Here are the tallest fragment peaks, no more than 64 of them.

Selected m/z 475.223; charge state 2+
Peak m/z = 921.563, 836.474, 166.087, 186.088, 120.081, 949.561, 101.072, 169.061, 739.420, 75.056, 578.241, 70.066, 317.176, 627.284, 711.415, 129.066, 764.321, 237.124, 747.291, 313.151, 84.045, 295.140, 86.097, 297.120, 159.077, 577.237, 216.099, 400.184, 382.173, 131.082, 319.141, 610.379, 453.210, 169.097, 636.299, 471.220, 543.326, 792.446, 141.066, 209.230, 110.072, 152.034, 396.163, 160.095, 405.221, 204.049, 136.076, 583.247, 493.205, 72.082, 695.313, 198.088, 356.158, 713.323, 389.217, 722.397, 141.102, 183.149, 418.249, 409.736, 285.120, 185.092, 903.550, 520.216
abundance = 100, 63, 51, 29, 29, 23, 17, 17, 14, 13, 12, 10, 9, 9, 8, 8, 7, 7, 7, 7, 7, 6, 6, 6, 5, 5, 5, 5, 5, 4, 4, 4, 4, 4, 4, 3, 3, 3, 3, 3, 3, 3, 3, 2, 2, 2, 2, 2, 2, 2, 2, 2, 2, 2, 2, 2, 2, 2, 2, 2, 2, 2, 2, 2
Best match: GQQPSQSAF
Chance of being right: 99%
Lower-ranked matches: none in contention
PTMs: none
Bond coverage: 4 of 8
Neutral mass: 948.431 Da
Fragment matches: imm P at 70.066, imm Q-NH3 at 84.045, imm Q at 101.072, imm F at 120.081, y1 at 166.087, b2-NH3 at 169.061, b2 at 186.088, y2 at 237.124, QPS-H2O internal at 295.140, b3-NH3 at 297.120, QPS internal at 313.151, PSQS internal at 400.184, PSQSA internal at 471.220, y6 at 636.299, b7-H2O at 695.313, b7 at 713.323

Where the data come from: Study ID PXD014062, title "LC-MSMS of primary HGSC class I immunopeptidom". Sampled organism(s): Homo sapiens. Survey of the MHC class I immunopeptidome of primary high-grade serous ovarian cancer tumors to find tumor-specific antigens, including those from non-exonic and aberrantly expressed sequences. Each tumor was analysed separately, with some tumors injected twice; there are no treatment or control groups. The sample: material: ovarian tumor tissue; clinical group: high-grade serous ovarian carcinoma; extract: MHC class I immunoprecipitated peptides (W6/32). Keep in mind that nobody digested this sample with a protease before measuring it. Acquisition was done on Q Exactive HF.